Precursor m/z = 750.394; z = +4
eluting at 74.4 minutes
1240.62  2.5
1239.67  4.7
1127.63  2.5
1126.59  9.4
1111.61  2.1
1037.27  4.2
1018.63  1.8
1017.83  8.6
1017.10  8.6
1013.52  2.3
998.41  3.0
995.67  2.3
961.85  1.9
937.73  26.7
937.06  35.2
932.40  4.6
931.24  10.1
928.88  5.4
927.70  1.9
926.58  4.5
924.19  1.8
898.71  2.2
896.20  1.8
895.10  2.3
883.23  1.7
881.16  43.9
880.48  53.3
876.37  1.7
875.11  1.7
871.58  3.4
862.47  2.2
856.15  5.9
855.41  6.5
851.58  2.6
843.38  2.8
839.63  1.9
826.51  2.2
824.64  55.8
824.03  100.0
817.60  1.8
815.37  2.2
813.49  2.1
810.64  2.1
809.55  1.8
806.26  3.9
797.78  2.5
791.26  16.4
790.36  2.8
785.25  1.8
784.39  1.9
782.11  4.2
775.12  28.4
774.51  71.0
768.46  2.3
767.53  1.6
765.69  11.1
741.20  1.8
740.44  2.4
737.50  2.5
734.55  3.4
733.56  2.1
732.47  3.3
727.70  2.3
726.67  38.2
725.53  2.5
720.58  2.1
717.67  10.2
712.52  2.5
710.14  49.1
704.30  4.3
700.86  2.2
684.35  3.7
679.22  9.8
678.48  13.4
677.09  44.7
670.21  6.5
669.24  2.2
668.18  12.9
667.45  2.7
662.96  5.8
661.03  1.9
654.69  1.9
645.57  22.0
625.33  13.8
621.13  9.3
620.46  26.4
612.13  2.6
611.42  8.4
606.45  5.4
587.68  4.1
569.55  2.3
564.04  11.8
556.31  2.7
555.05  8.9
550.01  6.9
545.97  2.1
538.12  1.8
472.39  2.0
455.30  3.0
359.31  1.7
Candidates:
1) IKETPDLESIILVEEPSEEMKELAQK: high
PTMs: none
Molecular formula: C131H220N30O47S
Explained intensity: 55%
Backbone bonds with an ion: 9 of 25
Protein match: Long-chain-fatty-acid--CoA ligase (CGI_10007209, K1PUL2)
Location: 306-331
Protein's organism: Magallana gigas
Precursor neutral mass: 2997.547 Da
Order taken from the database: I1-D6, L7-E8, P16-K26
Marked peaks: y11²⁺ at 645.57; y12²⁺ at 710.14; y13²⁺ at 774.51; y14²⁺ at 824.03; y15²⁺ at 880.48; y16²⁺ at 937.06; y16³⁺ at 625.33; y18²⁺ at 1037.27; b6 at 684.35; b8 at 926.58; b9 at 1013.52; b10 at 1126.59; b10²⁺ at 564.04; b11 at 1239.67; b11²⁺ at 620.46; b12²⁺ at 677.09; b13²⁺ at 726.67; b14²⁺ at 791.26; b13-H2O²⁺ at 717.67; b8 isotope at 927.70; b10 isotope at 1127.63; b11 isotope at 1240.62

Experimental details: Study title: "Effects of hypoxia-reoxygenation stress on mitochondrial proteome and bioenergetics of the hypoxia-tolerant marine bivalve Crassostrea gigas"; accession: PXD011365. In terms of species, the sample is from Magallana gigas. Conditions of this sample: material: gill mitochondria. Digested with trypsin. The fragments were produced by CID. The fragment scans are low resolution (about ±0.5 m/z).